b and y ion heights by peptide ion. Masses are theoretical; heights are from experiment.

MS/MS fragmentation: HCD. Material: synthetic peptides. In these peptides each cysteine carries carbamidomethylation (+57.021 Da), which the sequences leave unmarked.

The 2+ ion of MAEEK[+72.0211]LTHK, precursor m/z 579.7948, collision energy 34
147.113 <2729> (y1)
203.085 <6694> (b2)
284.172 <4111> (y2)
332.127 <1868> (b3)
349.713 <479> (y5(2+))
385.219 <4670> (y3)
414.235 <501> (y6(2+))
461.170 <496> (b4)
478.756 <1246> (y7(2+))
498.303 <2944> (y4)
514.275 <3374> (y8(2+))
661.286 <378> (b5)
698.420 <4365> (y5)
774.370 <367> (b6)
827.462 <5850> (y6)
875.418 <147> (b7)
956.505 <10000> (y7)
1012.477 <268> (b8)
1027.542 <7769> (y8)

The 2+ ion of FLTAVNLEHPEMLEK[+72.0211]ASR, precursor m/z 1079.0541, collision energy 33
175.119 <1057> (y1)
261.160 <2057> (b2)
262.151 <338> (y2)
333.188 <650> (y3)
362.207 <1952> (b3)
433.245 <1083> (b4)
532.313 <500> (b5)
533.304 <1533> (y4)
626.322 <632> (b11(2+))
635.316 <700> (y10(2+))
646.356 <327> (b6)
662.347 <569> (y5)
691.842 <201> (b12(2+))
756.380 <158> (y12(2+))
759.440 <416> (b7)
775.431 <486> (y6)
813.401 <473> (y13(2+))
862.935 <297> (y14(2+))
888.483 <286> (b8)
898.454 <365> (y15(2+))
906.471 <1135> (y7)
948.978 <464> (y16(2+))
1025.542 <680> (b9)
1035.514 <722> (y8)
1132.567 <10000> (y9)
1251.637 <252> (b11)
1269.626 <3655> (y10)
1382.677 <393> (b12)
1398.668 <2181> (y11)
1511.752 <783> (y12)
1624.804 <179> (b14)
1625.795 <1600> (y13)
1724.864 <398> (y14)
1795.901 <205> (y15)

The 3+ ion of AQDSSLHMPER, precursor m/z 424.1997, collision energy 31
175.119 <6328> (y1)
200.103 <2778> (b2)
304.162 <246> (y2)
315.130 <288> (b3)
335.160 <5947> (y5(2+))
391.703 <8237> (y6(2+))
401.214 <10000> (y3)
435.219 <1477> (y7(2+))
478.735 <3726> (y8(2+))
489.194 <250> (b5)
532.255 <8071> (y4)
536.248 <7173> (y9(2+))
600.277 <632> (y10(2+))
669.314 <4360> (y5)
869.430 <539> (y7)
956.462 <78> (y8)

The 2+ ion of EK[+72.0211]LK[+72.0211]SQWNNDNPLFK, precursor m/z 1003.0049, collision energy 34
147.113 <1895> (y1)
294.181 <4126> (y2)
330.166 <10000> (b2)
407.265 <487> (y3)
443.250 <4253> (b3)
504.318 <8511> (y4)
618.361 <2659> (y5)
643.366 <581> (b4)
733.388 <932> (y6)
847.431 <1996> (y7)
961.474 <3877> (y8)
1147.553 <3237> (y9)
1275.612 <968> (y10)
1362.644 <5874> (y11)
1562.760 <1824> (y12)
1675.844 <531> (y13)